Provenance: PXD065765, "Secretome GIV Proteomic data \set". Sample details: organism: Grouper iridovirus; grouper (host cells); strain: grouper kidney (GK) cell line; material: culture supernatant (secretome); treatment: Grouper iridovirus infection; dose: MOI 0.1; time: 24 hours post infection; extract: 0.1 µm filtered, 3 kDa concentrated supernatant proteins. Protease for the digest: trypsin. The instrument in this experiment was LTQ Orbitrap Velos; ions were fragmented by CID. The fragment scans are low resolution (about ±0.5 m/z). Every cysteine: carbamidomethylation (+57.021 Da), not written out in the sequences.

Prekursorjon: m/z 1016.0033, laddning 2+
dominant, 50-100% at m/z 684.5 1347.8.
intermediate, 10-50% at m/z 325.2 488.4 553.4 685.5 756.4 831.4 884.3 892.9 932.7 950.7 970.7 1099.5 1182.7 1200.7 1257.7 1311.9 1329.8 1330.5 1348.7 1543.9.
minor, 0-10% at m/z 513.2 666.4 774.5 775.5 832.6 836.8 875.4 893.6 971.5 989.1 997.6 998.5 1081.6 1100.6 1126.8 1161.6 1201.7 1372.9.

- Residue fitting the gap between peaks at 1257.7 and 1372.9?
  They sit 115.2 apart, and that matches aspartate (D) (residue mass 115.0).

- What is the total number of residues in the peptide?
  18 amino acid residues.

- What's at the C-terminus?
  The residue is leucine or isoleucine (L/I).

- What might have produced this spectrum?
  EGSQEKDPVETFPVQLDL
Probability: 99%

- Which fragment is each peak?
  488.4: y4; 513.2: b5-H2O; 666.4: y6-H2O; 684.5: y6; 685.5: y6 iso1; 756.4: b7-H2O; 774.5: b7; 831.4: y7; 832.6: y7 iso1; 836.8: b15 2+; 932.7: y8; 950.7: b17 2+; 970.7: b9; 971.5: b9 iso1; 1081.6: b10-H2O; 1099.5: b10; 1100.6: b10 iso1; 1182.7: b11-H2O; 1200.7: b11; 1201.7: b11 iso1; 1257.7: y11; 1329.8: b12-H2O; 1347.8: b12; 1348.7: b12 iso1; 1372.9: y12; 1543.9: b14

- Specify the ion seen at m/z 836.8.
  That peak, m/z 836.8, is b15 2+: the first 15 residues (EGSQEKDPVETFPVQ), charge 2+.

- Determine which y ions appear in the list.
  y4, y6, y7, y8, y11 and y12.